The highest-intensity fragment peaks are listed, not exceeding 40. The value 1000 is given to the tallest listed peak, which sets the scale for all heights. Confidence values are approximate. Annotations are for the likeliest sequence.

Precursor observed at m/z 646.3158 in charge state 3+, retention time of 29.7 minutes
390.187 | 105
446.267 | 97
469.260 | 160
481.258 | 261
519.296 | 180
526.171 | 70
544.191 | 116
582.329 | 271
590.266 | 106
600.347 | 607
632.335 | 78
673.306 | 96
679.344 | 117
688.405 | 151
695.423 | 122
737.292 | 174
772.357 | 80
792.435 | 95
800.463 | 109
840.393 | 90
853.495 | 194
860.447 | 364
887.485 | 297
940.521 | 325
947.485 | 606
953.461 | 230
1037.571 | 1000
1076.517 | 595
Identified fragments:
- 469.260: y4
- 582.329: y5
- 695.423: y6
- 853.495: y8
- 940.521: y9
- 1037.571: y10
- 519.296: y10^2
- 590.266: b6
- 737.292: b7
Peptide candidates:
- LGM(+15.99)GTNM(+15.99)YPSSALLGQHK	probable
Formula: C82H133N23O27S2
Theoretical neutral mass: 1935.9183 Da
Intensity explained: 38%
Backbone bonds with an ion: 8 of 17
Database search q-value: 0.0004
From protein: ATPase 11, plasma membrane-type (AHA11, Q9LV11)

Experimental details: Species sampled: Arabidopsis thaliana. Sample conditions: strain: Col-0; time: 2.5 weeks growth; medium: soil, 16 hour photoperiod. Proteins were subjected to digestion with trypsin. The instrument was Q Exactive.